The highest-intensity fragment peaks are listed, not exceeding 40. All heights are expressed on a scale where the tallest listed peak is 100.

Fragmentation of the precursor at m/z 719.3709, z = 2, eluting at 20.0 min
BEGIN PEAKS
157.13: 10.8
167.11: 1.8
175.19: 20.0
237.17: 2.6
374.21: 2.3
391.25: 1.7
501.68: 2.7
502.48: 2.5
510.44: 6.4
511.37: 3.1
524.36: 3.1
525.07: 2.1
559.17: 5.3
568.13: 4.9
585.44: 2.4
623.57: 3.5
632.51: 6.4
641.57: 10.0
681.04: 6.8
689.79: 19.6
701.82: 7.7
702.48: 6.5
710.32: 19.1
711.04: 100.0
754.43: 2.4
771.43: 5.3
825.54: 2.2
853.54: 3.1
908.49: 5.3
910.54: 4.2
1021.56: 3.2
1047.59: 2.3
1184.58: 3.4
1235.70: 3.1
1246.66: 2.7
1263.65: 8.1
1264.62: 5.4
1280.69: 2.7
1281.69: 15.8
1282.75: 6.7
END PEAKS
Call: RPYLHSVGHSER
Conf.: very high
Other possibilities: n/a
Mods: none | Formula: C62H96N22O18 | Calculated monoisotopic mass: 1436.7273 Da | Intensity explained: 44% | Bonds covered: 9 of 11 | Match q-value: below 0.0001 | Protein match: Valine--tRNA ligase (valS, I7G5N8) | Position in protein: 346-357 | Measured neutral mass: 1436.727 Da
Ions assigned:
mz,ion
157.13,y1-H2O
175.19,y1
237.17,b2-NH3
374.21,y3-NH3
391.25,y3
510.44,y4-H2O
524.36,b9 2+
585.44,y5
641.57,y11 2+
710.32,precursor-H2O 2+
771.43,y7
825.54,a7
853.54,b7
908.49,y8
910.54,b8
1021.56,y9
1047.59,b9
1184.58,y10
1235.70,a11
1246.66,b11-NH3
1263.65,b11
1281.69,y11
1282.75,y11 M+1

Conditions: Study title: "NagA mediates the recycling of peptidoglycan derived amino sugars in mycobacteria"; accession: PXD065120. The sample comes from Mycolicibacterium smegmatis. Cleavage enzyme: trypsin. What were the spectra measured on? Orbitrap Fusion. Fragments were measured at unit resolution, so match them within 0.5 m/z.